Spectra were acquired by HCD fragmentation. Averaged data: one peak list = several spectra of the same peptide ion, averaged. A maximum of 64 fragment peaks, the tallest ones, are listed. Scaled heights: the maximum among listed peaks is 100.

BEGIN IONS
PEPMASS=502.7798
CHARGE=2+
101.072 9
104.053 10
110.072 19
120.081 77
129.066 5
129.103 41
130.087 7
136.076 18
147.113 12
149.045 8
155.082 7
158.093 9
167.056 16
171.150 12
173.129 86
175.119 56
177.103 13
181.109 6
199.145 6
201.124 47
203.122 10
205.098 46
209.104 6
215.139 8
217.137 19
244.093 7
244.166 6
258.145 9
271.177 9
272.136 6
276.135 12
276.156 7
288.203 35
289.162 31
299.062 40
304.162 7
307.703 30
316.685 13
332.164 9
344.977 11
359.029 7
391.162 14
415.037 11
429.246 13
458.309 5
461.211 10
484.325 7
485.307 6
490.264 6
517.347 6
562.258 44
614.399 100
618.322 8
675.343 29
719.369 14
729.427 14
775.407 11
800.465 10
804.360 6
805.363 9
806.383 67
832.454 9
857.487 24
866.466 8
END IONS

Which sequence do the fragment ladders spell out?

The precursor at m/z 502.7798, charge 2+, has a neutral mass of 1003.545 Da.

y fragments, read from the C-terminus, starting with one water and one proton (19.018):
y1 175.119: +156.101 = R
y? 517.347: +342.228 = an unresolved gap
y? 614.399: +97.052 = P
y? 729.427: +115.028 = D
y? 800.465: +71.038 = A
y? 857.487: +57.022 = G
Delta (MH+ - last y): 147.07 = F

From a start of one proton (1.007), the b ions read from the N-terminal end:
b2 205.098: +204.091 = a mass that would fit F + G
b3 276.135: +71.037 = A
b4 391.162: +115.027 = D

These steps get as far as FGADP{342.228}R, leaving the gaps open.

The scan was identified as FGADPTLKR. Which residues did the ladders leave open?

- TLK: calculated 342.227, observed 342.228
The peptide's calculated mass is 1003.545 Da.

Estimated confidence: 0.98
Ions assigned: 614.399 = y5+ | 120.081 = Imm-F | 175.119 = y1+ | 205.098 = b2+ | 307.703 = y5++ | 857.487 = y8+ | 729.427 = y6+ | 391.162 = b4+ | 177.103 = a2+ | 429.246 = y8++ | 276.135 = b3+ | 800.465 = y7+ | 158.093 = y1-NH3+ | 244.093 = internal GAD | 517.347 = y4+